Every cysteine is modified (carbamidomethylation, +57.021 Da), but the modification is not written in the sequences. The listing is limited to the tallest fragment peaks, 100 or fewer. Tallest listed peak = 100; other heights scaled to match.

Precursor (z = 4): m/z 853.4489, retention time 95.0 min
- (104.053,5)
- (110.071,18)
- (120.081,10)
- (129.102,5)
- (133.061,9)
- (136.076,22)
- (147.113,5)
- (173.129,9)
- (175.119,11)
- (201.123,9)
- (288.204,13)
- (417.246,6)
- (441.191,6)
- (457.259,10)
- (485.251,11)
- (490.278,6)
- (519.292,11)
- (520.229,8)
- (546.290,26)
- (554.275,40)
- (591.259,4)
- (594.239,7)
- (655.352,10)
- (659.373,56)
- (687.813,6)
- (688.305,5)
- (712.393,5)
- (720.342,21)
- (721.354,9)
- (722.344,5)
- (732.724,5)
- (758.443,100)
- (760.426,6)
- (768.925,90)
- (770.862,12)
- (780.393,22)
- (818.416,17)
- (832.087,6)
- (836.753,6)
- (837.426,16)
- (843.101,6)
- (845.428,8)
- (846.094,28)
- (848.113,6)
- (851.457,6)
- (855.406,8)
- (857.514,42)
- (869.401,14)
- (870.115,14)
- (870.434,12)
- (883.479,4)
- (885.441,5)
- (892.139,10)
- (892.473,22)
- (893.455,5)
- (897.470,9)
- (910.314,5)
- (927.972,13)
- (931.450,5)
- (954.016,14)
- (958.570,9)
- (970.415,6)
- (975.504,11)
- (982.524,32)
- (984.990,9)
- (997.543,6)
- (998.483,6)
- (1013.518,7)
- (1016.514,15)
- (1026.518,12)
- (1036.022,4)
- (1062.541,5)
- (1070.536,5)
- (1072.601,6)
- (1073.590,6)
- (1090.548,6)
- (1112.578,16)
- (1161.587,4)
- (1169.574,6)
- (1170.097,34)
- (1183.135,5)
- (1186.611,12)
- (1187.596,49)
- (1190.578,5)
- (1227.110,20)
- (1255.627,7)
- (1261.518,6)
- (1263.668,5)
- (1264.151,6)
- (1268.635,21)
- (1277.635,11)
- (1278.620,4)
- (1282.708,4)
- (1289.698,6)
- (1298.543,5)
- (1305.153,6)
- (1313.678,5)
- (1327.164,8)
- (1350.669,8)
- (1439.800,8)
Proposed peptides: {"VTFHPTGDDRRLGELVLGPYDNTVVLEELR": 0.99}
PTMs: none | Elemental formula: C151H240N42O48 | Calculated mass: 3409.7630 Da | Share of listed intensity explained: 46% | Cleavages seen: 17 of 29 | Source protein: Collagen alpha-1(XII) chain (Col12a1, Q60847) | Organism: Mus musculus | Measured neutral mass: 3409.766 Da
Interpreted peaks:
- Imm-H, 110.071
- Imm-F, 120.081
- Imm-Y, 136.076
- a(2), 173.129
- y(1), 175.119
- b(2), 201.123
- y(2), 288.204
- y(3), 417.246
- a(4), 457.259
- b(4), 485.251
- y(4), 546.290
- b(18)+++, 655.352
- y(5), 659.373
- y(6), 758.443
- b(21)+++, 780.393
- b(22)+++, 818.416
- b(8), 855.406
- y(7), 857.514
- b(16)++, 897.470
- b(17)++, 954.016
- y(8), 958.570
- b(9), 970.415
- b(18)++, 982.524
- y(9), 1072.601
- b(20)++, 1112.578
- b(21)-NH3++, 1161.587
- b(21)++, 1170.097
- b(22)++, 1227.110
- b(23)-H2O++, 1268.635
- b(23)++, 1277.635
- b(24)++, 1327.164

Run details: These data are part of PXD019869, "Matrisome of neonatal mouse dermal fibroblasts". The biological material was derived from Mus musculus. Recorded for this sample: material: extracellular matrix deposited by neonatal dermal fibroblasts; genotype: Spag17 heterozygous; extract: decellularized matrix, urea solubilized, deglycosylated, Lys-C/trypsin digest. Digestion enzyme: trypsin. Analysis was carried out on LTQ Orbitrap Velos.